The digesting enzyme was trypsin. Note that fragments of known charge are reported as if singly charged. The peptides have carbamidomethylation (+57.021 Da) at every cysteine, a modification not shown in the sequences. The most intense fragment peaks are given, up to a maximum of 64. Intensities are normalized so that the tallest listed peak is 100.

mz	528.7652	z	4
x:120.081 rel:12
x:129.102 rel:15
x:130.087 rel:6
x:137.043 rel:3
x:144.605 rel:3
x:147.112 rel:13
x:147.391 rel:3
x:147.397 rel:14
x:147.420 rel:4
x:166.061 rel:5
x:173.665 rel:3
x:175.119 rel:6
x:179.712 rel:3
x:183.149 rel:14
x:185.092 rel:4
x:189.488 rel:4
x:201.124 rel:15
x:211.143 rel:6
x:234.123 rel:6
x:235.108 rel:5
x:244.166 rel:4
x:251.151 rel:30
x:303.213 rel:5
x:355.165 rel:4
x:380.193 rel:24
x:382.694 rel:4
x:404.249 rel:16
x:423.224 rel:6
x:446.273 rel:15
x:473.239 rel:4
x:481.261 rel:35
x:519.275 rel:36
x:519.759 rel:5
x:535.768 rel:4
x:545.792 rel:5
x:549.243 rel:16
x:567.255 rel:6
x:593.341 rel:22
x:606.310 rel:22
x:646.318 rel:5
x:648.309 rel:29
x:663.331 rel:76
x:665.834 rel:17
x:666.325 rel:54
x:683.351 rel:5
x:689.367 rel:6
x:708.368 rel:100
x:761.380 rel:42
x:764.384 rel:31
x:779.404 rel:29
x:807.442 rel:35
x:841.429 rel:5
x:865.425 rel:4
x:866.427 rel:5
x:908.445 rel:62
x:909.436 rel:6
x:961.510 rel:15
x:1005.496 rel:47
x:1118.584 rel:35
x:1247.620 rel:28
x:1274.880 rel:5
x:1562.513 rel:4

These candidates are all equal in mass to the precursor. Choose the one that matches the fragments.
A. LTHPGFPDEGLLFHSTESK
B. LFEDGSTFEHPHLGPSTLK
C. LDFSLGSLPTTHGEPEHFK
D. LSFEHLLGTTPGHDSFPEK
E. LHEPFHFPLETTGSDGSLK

E

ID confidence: 0.99
Marked peaks:
120.08,F immonium
129.10,y1-H2O
130.09,y1-NH3
147.11,y1
183.15,PL-CO internal
201.12,SL internal
211.14,PL internal
251.15,b2
380.19,b3
382.69,y8++
404.25,y4
519.28,y5
606.31,y6
663.33,y7
665.83,b11-H2O++
761.38,b6
764.38,y8
865.43,y9
908.45,b7
1005.50,b8
1118.58,b9
1247.62,b10